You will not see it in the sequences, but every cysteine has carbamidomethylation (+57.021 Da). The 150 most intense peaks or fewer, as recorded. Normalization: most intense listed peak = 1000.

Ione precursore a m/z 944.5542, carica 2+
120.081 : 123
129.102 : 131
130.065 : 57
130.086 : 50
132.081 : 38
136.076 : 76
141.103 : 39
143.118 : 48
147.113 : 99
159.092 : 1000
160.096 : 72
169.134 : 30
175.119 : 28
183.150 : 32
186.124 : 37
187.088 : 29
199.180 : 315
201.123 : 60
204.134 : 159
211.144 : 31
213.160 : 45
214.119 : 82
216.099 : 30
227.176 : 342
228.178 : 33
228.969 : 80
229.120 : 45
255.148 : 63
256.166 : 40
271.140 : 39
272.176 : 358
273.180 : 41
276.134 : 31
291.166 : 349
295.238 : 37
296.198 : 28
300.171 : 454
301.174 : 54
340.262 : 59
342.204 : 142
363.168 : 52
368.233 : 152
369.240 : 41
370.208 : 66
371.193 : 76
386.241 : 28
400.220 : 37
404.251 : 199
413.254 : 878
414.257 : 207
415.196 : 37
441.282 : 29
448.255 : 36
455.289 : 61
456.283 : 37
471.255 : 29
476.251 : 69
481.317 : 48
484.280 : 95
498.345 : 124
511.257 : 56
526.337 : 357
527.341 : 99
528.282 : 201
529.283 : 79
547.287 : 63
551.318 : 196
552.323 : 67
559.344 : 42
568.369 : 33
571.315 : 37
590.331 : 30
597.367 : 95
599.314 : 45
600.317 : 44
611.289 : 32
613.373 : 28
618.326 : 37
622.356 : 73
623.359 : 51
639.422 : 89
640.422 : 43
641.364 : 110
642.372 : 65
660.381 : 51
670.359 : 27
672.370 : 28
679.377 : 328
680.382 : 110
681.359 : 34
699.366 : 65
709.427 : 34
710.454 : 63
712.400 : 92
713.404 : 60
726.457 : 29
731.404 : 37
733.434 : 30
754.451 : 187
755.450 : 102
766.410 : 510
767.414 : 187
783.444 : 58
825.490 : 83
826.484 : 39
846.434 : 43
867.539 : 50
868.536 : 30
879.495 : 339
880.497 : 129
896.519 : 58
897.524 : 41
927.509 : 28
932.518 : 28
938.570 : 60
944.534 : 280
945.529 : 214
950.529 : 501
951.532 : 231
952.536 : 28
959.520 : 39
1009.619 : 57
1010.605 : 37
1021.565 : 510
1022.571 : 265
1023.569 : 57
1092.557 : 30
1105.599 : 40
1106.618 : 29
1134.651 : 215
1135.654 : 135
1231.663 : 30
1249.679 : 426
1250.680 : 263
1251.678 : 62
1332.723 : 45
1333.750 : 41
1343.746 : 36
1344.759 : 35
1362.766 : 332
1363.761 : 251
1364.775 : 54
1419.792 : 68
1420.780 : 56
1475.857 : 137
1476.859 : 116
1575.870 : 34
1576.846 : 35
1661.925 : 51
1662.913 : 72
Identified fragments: 120.081 is imm(F), 129.102 is y1-H2O, 130.086 is y1-NH3, 147.113 is y1, 159.092 is imm(W), 160.096 is imm(W) M+1, 186.124 is y2-H2O, 199.180 is a2, 201.123 is internal LS, 204.134 is y2, 216.099 is internal SGA, 227.176 is b2, 228.178 is b2 M+1, 229.120 is internal LD, 256.166 is internal LAA, 272.176 is internal IW-CO, 273.180 is internal IW-CO M+1, 276.134 is internal GAF, 291.166 is y3, 300.171 is internal IW, 301.174 is internal IW M+1, 342.204 is internal LLD, 363.168 is internal SGAF, 371.193 is internal DLAA, 386.241 is y4-H2O, 404.251 is y4, 413.254 is b3, 414.257 is b3 M+1, 455.289 is internal LLDL, 498.345 is a4, 526.337 is b4, 527.341 is b4 M+1, 528.282 is internal WLLD, 529.283 is internal WLLD M+1, 551.318 is y5, 552.323 is y5 M+1, 622.356 is y6, 623.359 is y6 M+1, 639.422 is b5, 640.422 is b5 M+1, 679.377 is y7, 680.382 is y7 M+1, 726.457 is a6, 754.451 is b6, 755.450 is b6 M+1, 766.410 is y8, 767.414 is y8 M+1, 867.539 is b7, 868.536 is b7 M+1, 879.495 is y9, 880.497 is y9 M+1, 932.518 is y10-H2O, 938.570 is b8, 950.529 is y10, 951.532 is y10 M+1, 952.536 is y10 M+2, 1021.565 is y11, 1022.571 is y11 M+1, 1023.569 is y11 M+2, 1134.651 is y12, 1135.654 is y12 M+1, 1231.663 is y13-H2O, 1249.679 is y13, 1250.680 is y13 M+1, 1251.678 is y13 M+2, 1362.766 is y14, 1363.761 is y14 M+1, 1364.775 is y14 M+2, 1475.857 is y15, 1476.859 is y15 M+1, 1661.925 is y16
Proposed peptide: IIWLLDLAALSGAFLSGK, 99%
Calculated mass: 1887.0870 Da | Error: +3.6 ppm | Intensity explained: 75% | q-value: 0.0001 | Neutral mass: 1887.094 Da | Order taken from the database: none

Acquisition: Experimental condition: organism: Metallosphaera javensis; material: whole cells; treatment: none (host monoculture). Proteolytic enzyme: trypsin. These are HCD spectra acquired on Orbitrap Exploris 480.